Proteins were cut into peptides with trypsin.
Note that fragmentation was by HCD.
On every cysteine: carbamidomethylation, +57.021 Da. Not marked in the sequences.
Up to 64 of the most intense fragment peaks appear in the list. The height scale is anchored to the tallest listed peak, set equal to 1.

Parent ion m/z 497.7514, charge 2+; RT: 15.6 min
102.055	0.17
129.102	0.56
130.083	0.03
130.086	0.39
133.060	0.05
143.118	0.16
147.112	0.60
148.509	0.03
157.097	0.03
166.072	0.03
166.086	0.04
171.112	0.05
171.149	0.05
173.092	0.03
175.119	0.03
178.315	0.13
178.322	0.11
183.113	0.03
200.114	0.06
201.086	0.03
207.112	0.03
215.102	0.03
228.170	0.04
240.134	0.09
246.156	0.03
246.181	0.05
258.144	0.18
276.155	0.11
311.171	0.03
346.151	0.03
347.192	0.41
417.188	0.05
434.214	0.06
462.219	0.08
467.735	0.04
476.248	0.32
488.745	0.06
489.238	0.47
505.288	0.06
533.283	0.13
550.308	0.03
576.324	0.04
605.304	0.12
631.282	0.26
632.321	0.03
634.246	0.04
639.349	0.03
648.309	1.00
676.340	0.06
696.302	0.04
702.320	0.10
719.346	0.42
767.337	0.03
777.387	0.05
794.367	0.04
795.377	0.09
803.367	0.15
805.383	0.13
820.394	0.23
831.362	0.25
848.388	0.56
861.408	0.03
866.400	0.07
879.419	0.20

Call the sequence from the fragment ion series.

A neutral mass of 993.488 Da follows from the precursor at m/z 497.7514 with charge 2+.

y series, C-terminal residue first, counted from water plus a proton (19.018):
y1 147.112: +128.094 = K
y2 276.155: +129.043 = E
y3 347.192: +71.037 = A
y4 462.219: +115.027 = D
y6 632.321: +170.102 = possibly A + V, or G + L/I
Step from the final y ion to the whole peptide (MH+): 362.17 = a gap (residues unknown)

b series (read from the N-terminus; start 1.007, a proton):
b? 200.114: +199.107 = possibly A + Q
b? 434.214: +234.100 = possibly A + Y, or F + S, or H + P
b? 533.283: +99.069 = V
b? 648.309: +115.026 = D
b? 719.346: +71.037 = A
b? 848.388: +129.042 = E
End of the b ladder to MH+ - H2O: 128.10 = K

b 200.114 plus y 632.321 differs from the neutral mass plus two protons by 163.07 = Y
b 434.214 plus y 632.321 differs from the neutral mass plus two protons by 71.03 = A

Putting the steps together: <199.107>YAVDAEK. This is not a full sequence.

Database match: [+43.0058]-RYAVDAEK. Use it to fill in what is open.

199.107 Da is [+43.0058]-R, whose residues add up to 199.107.
Calculated mass 993.488 Da; observed 993.488 Da.

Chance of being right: 90%
Explained peaks: {"y1": 147.112, "y2": 276.155, "y3": 347.192, "y4": 462.219, "y6": 632.321, "b1": 200.114, "b3": 434.214, "b4": 533.283, "b5": 648.309, "b6": 719.346, "b7": 848.388, "y1-H2O": 129.102, "y1-NH3": 130.086, "y2-H2O": 258.144, "b2-NH3": 346.151, "b3-NH3": 417.188, "b5-NH3": 631.282, "b6-NH3": 702.320, "b7-NH3": 831.362, "a4": 505.288, "a7": 820.394, "precursor-H2O++": 488.745, "precursor-NH3++": 489.238, "int. AV-CO": 143.118, "int. AV": 171.112, "int. AE-CO": 173.092, "int. AE": 201.086, "int. VD": 215.102, "Imm-E": 102.055}